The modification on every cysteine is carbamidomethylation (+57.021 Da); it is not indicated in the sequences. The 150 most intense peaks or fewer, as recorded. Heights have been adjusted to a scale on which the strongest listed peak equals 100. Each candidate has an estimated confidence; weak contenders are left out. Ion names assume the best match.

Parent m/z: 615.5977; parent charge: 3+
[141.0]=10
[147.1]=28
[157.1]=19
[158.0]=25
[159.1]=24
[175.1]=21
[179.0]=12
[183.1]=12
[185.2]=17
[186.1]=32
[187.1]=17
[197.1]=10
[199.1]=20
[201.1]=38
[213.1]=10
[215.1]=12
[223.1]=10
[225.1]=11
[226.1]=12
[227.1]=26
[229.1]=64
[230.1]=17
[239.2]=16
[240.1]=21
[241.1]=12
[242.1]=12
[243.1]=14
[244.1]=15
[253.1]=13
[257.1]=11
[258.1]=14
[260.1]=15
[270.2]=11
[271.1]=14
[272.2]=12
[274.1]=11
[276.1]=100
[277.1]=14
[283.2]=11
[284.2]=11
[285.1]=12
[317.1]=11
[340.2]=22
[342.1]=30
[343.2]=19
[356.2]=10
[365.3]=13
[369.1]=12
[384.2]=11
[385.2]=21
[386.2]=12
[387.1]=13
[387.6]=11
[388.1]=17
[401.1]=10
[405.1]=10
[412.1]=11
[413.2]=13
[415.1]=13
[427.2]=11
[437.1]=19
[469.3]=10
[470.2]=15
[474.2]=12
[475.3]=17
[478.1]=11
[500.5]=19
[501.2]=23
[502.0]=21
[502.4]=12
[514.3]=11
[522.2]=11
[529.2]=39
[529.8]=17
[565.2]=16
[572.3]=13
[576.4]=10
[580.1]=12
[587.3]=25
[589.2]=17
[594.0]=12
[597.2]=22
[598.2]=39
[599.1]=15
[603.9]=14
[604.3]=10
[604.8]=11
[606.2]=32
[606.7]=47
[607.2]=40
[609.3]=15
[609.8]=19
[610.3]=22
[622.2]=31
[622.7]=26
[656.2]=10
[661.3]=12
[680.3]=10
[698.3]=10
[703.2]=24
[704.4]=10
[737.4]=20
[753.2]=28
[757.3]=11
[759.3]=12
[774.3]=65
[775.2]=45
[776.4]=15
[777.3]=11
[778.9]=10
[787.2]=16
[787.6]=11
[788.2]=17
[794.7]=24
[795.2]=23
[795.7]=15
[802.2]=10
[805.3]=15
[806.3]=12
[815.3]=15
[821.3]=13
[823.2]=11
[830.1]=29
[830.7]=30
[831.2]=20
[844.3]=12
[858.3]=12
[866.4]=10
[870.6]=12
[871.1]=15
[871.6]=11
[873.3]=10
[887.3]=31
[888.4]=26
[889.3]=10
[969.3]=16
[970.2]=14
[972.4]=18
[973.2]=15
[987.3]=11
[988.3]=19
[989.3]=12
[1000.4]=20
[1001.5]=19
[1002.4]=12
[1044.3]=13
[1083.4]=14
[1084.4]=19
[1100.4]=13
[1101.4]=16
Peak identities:
y1+ +R	175.1
y4+ +SRG	475.3
y7+ +PSD	774.3
y9+ +PE	1000.4
y10++ +G	529.2
y11++ +W	622.2
y13++ +DD	737.4
y15++ +AD	830.7
b2+ +NA	186.1
b3+ +A	257.1
b7+	788.2
a3+	229.1
Assignment: NAADDDWGPEPSDSRGR (prob. 99%)
Precursor mass error: -0.5 ppm | Intensity explained: 14% | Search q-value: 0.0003 | Species: Homo sapiens | Neutral mass: 1843.771 Da

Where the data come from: The biological material was derived from Homo sapiens. The sample: material: cervical cytology cells (ThinPrep liquid-based sample); method: Orbitrap Fusion Lumos, DDA. Proteolysis was carried out with trypsin. MS2 resolution: low (0.5 m/z tolerance).